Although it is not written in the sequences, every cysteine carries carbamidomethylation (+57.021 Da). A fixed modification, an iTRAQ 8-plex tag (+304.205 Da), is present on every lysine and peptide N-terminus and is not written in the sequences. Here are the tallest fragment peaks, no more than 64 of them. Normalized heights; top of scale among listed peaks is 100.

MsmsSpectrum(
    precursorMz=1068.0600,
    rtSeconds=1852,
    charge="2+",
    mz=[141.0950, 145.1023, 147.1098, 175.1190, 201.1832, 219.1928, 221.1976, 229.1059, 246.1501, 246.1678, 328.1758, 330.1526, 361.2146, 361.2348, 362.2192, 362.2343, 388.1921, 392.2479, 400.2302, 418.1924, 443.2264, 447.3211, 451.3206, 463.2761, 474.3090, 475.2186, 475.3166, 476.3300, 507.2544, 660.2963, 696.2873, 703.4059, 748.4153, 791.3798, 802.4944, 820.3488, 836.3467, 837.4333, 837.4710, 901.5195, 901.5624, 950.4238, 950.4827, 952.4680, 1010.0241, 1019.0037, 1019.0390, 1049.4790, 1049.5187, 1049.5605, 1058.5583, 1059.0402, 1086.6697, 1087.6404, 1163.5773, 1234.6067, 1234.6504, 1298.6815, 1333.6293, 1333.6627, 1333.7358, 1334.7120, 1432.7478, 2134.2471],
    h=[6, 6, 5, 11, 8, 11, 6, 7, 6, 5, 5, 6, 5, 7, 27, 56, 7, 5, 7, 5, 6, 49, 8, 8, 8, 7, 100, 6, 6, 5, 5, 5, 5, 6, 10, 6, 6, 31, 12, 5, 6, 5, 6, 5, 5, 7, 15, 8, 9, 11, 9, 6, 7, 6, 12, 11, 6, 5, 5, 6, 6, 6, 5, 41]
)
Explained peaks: y1 175.1190, y7 837.4333, y8 952.4680, y9 1049.5187, y10 1163.5773, y11 1234.6067, y12 1333.6627, y13 1432.7478, b1 362.2343, b2 475.3166, b4 703.4059, b5 802.4944, b6 901.5624, a2 447.3211, int PDYV 475.2186
Suggested sequence: GIPMVVANPDYVTVEAR
Probability correct: 99%
Elemental formula: C88[13C]7H155N24[15N]O28S
Calculated monoisotopic mass: 2134.1399 Da
Error: -16.1 ppm
Explained intensity: 46%
Bond coverage: 10 of 16
Neutral mass: 2134.105 Da
Order taken from the database: P3-M4, Y11-A16

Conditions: Sample: Arachis hypogaea. The peptides result from digestion with trypsin. The experiment used TripleTOF 5600 as its mass spectrometer.